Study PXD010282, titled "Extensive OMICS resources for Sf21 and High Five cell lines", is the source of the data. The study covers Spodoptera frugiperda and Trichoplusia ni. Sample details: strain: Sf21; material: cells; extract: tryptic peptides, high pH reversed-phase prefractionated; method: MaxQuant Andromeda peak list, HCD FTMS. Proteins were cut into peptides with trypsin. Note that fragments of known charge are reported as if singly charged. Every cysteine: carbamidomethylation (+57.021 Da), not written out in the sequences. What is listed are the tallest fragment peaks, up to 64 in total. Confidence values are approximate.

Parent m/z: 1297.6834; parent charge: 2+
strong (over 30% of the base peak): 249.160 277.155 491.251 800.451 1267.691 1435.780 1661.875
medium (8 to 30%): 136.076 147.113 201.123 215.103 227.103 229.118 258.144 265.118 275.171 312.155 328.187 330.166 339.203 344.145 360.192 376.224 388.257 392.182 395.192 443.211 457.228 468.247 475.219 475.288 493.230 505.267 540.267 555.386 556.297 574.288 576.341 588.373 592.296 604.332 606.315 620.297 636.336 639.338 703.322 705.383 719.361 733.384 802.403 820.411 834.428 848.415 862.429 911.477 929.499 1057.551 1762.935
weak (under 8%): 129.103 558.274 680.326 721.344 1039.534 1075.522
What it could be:
- YIVDIDLTPEPAPLQEPDLSLQK (near certain, 99%)
PTMs: none
Molecular formula: C118H188N26O39
Monoisotopic mass: 2593.3527 Da
Explained intensity: 79%
Backbone bonds with an ion: 17 of 22
Precursor neutral mass: 2593.352 Da
Order not shown by the fragments: Y1-I2, P9-E10, P11-A12, P13-L14, P17-D18
Ions assigned: 147.113: y1, 275.171: y2, 388.257: y3, 475.288: y4, 588.373: y5, 800.451: y7, 929.499: y8, 1057.551: y9, 1267.691: y11, 1435.780: y13, 1661.875: y15, 1762.935: y16, 277.155: b2, 376.224: b3, 491.251: b4, 604.332: b5, 719.361: b6, 129.103: y1-H2O, 258.144: y2-NH3, 911.477: y8-H2O, 1039.534: y9-H2O, 249.160: a2, 576.341: a5, 201.123: internal LS, 215.103: internal VD, 227.103: internal PE, 229.118: internal DI, 312.155: internal DLT-H2O, 328.187: internal IVD, 330.166: internal DLT, 339.203: internal PLQ, 344.145: internal DID, 395.192: internal PEPA, 443.211: internal VDID, 457.228: internal DIDL, 468.247: internal PLQE, 636.336: internal PAPLQE, 680.326: internal PLQEPD, 136.076: Y immonium